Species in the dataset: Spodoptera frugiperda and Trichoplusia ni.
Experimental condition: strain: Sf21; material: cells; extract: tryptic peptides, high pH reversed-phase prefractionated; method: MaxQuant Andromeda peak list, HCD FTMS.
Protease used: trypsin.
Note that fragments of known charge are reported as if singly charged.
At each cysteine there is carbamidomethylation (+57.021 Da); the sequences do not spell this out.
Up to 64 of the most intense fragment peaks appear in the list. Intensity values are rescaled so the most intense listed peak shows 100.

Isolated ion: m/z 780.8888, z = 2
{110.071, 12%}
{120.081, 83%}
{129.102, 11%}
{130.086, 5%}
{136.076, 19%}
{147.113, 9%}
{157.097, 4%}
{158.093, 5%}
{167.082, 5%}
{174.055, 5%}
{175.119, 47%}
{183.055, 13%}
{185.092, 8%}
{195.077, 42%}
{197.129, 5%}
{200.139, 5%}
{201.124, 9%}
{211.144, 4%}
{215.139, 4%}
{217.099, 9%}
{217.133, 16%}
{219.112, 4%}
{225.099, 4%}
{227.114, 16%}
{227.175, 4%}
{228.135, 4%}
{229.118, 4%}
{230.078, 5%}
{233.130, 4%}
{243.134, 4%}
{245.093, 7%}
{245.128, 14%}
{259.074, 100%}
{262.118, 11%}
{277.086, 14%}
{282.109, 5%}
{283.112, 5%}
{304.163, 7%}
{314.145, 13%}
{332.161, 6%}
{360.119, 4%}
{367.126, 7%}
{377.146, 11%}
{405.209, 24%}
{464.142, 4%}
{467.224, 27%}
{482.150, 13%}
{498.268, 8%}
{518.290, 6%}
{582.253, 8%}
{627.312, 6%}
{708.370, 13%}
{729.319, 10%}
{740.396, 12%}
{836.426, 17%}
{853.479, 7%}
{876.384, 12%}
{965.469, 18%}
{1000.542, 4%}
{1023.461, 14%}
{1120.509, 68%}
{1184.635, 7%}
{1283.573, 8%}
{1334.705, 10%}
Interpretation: FNDPSFLLEALSHA [0.99]
Mods: none
Chemical formula: C72H105N17O22
Theoretical neutral mass: 1559.7620 Da
Error: +0.7 ppm
Explained intensity: 24%
Cleavage: one end was not made by the enzyme
Assignments:
227.114 → y2
314.145 → y3
498.268 → y5
627.312 → y6
740.396 → y7
853.479 → y8
1000.542 → y9
1184.635 → y11
262.118 → b2
377.146 → b3
245.093 → b2-NH3
360.119 → b3-NH3
332.161 → int PSF
110.071 → imm. H
120.081 → imm. F